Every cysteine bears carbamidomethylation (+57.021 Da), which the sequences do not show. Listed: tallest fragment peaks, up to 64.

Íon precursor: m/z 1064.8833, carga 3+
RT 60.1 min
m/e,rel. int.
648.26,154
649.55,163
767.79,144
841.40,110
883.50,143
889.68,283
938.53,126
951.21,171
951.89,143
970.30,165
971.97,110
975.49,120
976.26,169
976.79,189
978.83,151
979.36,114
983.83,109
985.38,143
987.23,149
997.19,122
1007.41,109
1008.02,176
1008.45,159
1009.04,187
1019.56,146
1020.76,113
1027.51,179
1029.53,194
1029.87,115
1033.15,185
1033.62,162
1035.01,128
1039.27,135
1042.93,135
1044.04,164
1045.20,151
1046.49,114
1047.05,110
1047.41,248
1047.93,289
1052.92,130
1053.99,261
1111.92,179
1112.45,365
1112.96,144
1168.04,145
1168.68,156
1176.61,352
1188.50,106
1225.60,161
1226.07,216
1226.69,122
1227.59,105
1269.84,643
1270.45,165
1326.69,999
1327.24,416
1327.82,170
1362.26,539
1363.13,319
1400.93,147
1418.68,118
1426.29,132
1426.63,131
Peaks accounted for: y5 = 648.26, y7 = 889.68, y10 = 1188.50, y15^2+ = 883.50, y17^2+ = 975.49, y18^2+ = 1033.15, y20^2+ = 1112.45, b21-H2O^2+ or a11 = 1029.53, y22^2+ or b13-H2O = 1225.60
Best candidate: LGATQANSVQSADAISAYQQALDLKPNYVR [90%]
PTMs: none | Chemical formula: C138H222N40O47 | Calculated monoisotopic mass: 3191.6211 Da | Error: +2.2 ppm | Share of listed intensity explained: 14% | Cleavages seen: 7 of 29 | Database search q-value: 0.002 | Residues whose order the peaks leave open: L1-Q10, S11-A12, A14-I15, S16-Q20, A21-D23, L24-K25, P26-R30

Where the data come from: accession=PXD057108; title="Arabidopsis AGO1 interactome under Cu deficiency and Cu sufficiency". Source organism: Arabidopsis thaliana. Recorded for this sample: strain: Col-0; material: seedlings; time: 12 days growth; extract: Strep-Tactin affinity purification of TST-AGO1 complexes. Protein digestion was performed with trypsin. The instrument in this experiment was Orbitrap Fusion; ions were fragmented by CID. Expect fragment mass errors of up to 0.5 m/z.